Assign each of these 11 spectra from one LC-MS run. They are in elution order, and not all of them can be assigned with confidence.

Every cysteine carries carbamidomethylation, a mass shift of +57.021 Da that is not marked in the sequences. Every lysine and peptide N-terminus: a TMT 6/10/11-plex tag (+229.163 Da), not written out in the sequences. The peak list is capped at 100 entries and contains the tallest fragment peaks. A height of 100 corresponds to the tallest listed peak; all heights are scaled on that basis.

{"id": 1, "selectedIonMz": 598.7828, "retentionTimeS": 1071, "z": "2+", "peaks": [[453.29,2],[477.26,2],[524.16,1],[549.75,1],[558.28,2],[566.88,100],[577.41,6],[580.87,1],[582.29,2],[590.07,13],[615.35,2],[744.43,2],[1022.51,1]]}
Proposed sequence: QQEEM(ox)MR (weak); or QQEEMM(ox)R (weak)
What each peak is under the best match: 453.29 = y3, 615.35 = b3, 744.43 = b4, 1022.51 = b6, 590.07 = precursor-H2O²⁺

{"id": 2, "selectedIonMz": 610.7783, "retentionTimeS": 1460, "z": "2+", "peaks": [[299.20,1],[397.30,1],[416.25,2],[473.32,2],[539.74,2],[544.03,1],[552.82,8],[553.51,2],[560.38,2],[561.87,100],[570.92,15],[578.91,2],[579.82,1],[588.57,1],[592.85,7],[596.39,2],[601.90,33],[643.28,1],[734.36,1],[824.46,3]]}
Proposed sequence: no peptide assigned

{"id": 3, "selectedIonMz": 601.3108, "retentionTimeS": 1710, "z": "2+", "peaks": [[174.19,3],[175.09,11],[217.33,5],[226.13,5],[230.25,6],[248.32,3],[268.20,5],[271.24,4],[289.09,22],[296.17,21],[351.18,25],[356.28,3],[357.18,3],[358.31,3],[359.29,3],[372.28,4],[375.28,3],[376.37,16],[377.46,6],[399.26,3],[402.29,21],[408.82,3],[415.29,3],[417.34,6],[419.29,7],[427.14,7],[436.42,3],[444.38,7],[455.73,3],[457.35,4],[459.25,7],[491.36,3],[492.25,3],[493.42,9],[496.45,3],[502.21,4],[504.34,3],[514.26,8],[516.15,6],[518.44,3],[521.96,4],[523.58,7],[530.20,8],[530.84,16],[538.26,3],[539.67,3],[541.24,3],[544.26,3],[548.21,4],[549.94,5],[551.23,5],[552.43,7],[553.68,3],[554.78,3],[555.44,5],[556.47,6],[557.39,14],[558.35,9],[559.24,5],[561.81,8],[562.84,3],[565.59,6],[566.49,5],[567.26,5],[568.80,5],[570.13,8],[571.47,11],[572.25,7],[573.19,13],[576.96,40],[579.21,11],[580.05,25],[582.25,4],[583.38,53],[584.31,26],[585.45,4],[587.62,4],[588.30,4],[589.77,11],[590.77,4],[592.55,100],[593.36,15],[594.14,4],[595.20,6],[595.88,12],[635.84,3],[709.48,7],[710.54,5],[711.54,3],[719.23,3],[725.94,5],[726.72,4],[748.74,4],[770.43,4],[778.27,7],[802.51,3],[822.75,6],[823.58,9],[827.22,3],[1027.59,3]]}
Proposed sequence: unidentified

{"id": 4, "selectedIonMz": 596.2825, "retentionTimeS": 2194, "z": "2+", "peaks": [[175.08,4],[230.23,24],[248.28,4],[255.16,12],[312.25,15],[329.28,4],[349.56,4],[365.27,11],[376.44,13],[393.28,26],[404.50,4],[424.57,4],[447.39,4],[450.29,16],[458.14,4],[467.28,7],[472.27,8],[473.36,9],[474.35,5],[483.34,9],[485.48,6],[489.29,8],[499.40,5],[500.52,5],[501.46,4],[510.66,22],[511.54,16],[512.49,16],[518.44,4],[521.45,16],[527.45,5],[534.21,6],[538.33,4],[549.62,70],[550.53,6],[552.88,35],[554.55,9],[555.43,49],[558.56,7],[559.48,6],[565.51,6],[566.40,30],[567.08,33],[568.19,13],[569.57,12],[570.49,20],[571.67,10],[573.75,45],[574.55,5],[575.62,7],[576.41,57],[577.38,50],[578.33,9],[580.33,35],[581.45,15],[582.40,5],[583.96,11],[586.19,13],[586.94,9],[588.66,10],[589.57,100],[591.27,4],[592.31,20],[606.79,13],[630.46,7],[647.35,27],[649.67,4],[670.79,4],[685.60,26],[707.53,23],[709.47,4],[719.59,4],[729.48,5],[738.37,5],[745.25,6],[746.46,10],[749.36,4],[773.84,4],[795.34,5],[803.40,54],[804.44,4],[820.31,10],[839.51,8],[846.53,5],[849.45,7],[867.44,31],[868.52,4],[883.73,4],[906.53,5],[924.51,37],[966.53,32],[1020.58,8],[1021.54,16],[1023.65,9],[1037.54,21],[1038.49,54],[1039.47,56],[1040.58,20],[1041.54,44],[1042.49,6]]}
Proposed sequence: not identified

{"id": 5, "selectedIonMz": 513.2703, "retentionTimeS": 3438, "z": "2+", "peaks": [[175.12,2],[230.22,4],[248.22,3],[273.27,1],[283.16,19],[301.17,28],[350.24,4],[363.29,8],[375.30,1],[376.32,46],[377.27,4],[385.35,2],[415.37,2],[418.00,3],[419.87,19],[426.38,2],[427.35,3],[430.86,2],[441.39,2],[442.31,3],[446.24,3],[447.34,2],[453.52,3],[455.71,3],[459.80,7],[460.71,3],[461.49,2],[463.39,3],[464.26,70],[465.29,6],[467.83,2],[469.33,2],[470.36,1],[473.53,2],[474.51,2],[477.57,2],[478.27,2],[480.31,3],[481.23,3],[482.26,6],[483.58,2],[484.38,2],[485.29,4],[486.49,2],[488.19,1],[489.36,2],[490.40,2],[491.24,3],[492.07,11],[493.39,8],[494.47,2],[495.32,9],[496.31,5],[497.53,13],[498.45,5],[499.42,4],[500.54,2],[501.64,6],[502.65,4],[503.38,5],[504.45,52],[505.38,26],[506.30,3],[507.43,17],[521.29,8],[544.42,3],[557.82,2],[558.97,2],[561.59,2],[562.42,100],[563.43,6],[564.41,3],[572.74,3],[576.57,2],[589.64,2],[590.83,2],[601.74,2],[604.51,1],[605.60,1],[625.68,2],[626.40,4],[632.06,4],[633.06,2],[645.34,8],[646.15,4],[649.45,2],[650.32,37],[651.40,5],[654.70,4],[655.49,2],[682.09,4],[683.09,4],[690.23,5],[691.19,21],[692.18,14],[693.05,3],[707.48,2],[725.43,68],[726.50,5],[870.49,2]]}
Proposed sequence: no confident match

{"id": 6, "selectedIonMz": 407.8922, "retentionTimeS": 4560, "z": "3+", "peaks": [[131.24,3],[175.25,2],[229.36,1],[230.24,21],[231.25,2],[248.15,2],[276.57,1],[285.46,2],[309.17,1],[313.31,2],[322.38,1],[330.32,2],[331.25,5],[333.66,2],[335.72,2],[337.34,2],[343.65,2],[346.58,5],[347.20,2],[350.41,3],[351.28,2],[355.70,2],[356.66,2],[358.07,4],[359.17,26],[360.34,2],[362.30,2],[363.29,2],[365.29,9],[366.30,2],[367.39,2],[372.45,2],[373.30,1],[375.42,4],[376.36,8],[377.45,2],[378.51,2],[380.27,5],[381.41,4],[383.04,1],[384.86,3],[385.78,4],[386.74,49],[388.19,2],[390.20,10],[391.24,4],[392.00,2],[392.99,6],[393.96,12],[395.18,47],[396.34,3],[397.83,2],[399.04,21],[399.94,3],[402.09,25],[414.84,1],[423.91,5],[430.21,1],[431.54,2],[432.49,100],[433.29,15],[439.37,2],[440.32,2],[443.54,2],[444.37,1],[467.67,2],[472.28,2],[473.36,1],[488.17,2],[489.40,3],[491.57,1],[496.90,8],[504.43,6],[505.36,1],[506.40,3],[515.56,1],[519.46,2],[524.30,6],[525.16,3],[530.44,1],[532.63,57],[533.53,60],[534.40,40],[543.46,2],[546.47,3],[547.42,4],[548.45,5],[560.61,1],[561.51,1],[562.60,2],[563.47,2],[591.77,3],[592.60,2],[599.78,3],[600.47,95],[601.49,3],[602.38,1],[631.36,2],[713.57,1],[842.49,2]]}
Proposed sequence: not identified

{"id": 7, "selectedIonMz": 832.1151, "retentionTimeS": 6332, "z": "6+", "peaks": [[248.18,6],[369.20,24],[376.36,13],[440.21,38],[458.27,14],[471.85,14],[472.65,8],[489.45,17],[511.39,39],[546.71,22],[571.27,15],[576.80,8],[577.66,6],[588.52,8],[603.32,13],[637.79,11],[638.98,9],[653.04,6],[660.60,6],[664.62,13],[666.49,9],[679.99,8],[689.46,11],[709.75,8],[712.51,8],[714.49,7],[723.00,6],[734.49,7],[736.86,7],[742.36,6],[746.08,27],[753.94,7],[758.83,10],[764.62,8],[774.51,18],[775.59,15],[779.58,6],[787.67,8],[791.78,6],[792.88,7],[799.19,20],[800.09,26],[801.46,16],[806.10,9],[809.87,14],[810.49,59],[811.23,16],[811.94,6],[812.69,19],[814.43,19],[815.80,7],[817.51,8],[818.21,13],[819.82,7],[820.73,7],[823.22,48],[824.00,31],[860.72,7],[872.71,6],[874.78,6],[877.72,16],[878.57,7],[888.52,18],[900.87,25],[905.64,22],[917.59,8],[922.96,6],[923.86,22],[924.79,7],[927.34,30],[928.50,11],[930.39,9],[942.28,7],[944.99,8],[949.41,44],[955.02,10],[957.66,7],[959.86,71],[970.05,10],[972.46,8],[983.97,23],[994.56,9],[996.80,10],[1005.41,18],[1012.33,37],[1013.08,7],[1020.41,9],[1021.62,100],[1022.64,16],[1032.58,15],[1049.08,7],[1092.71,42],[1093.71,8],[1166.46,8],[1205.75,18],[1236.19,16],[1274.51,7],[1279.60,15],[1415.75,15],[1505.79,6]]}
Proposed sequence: unknown

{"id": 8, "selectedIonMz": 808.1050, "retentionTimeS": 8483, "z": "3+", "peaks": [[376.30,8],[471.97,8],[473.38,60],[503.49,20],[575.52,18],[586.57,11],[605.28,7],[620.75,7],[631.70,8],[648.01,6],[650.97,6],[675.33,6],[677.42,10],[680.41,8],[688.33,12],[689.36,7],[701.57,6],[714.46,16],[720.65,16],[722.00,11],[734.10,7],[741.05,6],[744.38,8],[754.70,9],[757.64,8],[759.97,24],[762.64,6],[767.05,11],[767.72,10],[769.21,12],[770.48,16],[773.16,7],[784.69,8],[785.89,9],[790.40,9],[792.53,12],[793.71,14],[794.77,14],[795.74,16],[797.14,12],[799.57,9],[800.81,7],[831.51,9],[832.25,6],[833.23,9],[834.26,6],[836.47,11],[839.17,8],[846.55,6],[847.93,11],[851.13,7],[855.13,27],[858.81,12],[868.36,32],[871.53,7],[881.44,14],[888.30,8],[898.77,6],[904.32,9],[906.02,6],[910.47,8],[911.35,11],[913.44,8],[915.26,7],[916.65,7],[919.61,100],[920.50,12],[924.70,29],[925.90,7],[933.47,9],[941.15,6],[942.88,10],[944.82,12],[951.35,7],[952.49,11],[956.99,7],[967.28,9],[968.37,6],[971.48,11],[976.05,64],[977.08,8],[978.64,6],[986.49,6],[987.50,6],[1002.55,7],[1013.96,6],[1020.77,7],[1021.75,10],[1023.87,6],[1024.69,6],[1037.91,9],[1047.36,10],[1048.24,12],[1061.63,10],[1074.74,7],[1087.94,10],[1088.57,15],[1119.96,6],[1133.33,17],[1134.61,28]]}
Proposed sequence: unassigned

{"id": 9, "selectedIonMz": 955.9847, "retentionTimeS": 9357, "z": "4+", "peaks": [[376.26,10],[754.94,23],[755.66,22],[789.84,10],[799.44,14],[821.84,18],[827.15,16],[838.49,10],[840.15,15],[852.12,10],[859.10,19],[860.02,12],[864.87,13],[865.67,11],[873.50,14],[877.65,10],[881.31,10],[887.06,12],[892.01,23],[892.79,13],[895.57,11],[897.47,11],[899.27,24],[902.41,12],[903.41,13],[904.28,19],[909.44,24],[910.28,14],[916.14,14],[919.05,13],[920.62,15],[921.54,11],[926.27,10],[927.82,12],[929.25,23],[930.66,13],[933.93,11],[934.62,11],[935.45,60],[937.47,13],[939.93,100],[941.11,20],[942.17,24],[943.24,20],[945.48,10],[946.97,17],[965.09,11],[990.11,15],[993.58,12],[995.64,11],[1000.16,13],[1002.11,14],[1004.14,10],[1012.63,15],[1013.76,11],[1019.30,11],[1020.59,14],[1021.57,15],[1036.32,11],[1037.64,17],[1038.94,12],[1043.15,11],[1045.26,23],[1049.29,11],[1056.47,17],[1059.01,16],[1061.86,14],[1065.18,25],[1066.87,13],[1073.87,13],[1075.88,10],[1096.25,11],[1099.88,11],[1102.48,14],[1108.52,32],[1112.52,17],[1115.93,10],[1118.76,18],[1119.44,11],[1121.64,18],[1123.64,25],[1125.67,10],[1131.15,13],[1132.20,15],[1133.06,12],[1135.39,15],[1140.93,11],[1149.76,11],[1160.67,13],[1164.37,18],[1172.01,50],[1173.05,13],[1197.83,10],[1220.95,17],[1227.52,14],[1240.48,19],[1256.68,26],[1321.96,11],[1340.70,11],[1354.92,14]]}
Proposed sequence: no confident match

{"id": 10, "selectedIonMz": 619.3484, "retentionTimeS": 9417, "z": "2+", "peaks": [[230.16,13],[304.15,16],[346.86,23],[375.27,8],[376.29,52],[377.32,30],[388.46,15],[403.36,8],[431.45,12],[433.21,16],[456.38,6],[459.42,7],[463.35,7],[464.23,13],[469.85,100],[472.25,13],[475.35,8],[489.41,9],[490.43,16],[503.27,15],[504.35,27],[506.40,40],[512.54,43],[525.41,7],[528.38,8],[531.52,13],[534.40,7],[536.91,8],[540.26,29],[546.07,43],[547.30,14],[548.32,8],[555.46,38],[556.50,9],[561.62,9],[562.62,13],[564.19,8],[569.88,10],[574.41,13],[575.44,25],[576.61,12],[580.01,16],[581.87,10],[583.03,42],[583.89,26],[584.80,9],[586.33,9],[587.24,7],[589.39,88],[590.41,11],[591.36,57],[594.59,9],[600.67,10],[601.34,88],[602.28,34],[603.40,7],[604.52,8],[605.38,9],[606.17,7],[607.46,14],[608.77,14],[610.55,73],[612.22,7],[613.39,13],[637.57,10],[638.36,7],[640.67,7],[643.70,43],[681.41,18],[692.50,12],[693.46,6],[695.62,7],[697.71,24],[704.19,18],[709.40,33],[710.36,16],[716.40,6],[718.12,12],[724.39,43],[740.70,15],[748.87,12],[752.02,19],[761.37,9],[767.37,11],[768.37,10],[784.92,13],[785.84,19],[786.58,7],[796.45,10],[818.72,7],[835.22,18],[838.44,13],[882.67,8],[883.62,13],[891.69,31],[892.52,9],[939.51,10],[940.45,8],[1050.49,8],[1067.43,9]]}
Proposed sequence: unidentified

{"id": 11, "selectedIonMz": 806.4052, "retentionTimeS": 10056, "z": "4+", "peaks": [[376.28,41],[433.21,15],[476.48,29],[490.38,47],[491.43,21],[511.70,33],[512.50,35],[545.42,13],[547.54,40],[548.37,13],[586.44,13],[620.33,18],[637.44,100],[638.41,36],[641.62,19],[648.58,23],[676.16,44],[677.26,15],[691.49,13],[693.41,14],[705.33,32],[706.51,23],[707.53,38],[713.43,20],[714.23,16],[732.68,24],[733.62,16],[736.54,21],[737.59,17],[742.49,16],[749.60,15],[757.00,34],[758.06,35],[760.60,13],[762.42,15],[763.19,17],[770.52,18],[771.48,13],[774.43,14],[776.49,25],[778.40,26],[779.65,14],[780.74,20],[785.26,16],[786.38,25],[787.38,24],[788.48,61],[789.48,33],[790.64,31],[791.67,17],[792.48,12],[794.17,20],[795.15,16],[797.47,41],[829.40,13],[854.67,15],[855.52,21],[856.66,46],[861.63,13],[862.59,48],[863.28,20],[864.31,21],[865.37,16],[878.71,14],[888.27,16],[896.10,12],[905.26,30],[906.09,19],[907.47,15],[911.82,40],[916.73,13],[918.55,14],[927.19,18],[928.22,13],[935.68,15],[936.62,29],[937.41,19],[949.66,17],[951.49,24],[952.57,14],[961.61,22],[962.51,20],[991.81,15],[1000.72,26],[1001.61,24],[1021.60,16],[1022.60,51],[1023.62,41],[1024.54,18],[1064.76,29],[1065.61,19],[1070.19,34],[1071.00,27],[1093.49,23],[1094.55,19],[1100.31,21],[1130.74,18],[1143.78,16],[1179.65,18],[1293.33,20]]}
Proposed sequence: none found

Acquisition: Taxonomy: Homo sapiens. Digestion: trypsin. Which instrument and fragmentation? Orbitrap Fusion Lumos and CID. Expect fragment mass errors of up to 0.5 m/z.